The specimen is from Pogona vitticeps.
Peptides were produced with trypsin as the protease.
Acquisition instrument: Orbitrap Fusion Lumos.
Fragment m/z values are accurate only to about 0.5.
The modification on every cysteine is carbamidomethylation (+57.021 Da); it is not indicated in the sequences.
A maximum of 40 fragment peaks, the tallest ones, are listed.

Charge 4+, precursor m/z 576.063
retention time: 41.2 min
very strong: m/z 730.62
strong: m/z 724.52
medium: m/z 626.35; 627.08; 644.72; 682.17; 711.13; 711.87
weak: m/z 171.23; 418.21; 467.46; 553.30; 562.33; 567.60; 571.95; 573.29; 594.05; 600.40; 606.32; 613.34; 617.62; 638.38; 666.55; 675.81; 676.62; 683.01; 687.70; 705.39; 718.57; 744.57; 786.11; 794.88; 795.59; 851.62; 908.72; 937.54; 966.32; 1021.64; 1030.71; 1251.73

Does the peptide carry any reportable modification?
None to report.

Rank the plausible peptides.
IGSLDNITHVPGGGNKKIESHK
Estimated probability: 99%

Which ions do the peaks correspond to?
171.23  b2
594.05  b12-H2O++
600.40  b6
613.34  y5
626.35  y12++
644.72  y18+++ or b19+++
675.81  y13++
682.17  y19+++
705.39  y20-H2O+++ or y20-NH3+++
711.13  y20+++
744.57  y14++
786.11  y15-H2O++
794.88  y15++
908.72  y17++
1251.73  y12

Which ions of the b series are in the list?
b2 and b6.

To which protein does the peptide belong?
Microtubule-associated protein (LOC110082048, A0ABM5GRP7), residues 546 to 567.